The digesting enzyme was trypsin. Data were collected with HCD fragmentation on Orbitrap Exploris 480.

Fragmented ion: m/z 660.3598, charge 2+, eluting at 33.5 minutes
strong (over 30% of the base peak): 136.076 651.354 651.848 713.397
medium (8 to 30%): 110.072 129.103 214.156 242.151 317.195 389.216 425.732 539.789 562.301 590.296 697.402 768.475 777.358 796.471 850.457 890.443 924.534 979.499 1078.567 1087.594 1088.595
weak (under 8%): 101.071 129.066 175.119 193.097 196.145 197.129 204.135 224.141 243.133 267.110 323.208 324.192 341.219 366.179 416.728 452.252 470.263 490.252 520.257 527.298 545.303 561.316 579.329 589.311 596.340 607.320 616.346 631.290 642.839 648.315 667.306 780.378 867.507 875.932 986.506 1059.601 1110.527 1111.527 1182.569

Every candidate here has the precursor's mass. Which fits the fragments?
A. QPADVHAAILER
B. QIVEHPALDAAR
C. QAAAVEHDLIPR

It's B: QIVEHPALDAAR.

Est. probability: 0.99
Assigned peaks:
101.071 → a1
110.072 → immonium H
175.119 → y1
214.156 → a2
224.141 → b2-H2O
242.151 → b2
267.110 → EH internal
317.195 → y3
323.208 → b3-H2O
324.192 → b3-NH3
341.219 → b3
366.179 → VEH internal
416.728 → y8-H2O 2+
425.732 → y8 2+
452.252 → b4-H2O
470.263 → b4
490.252 → y9 2+
527.298 → y5-H2O
539.789 → y10 2+
545.303 → y5
579.329 → a5
589.311 → b5-H2O
590.296 → b5-NH3
607.320 → b5
616.346 → y6
651.354 → prec-H2O 2+
651.848 → prec-NH3 2+
713.397 → y7
850.457 → y8
979.499 → y9
986.506 → b9-NH3
1078.567 → y10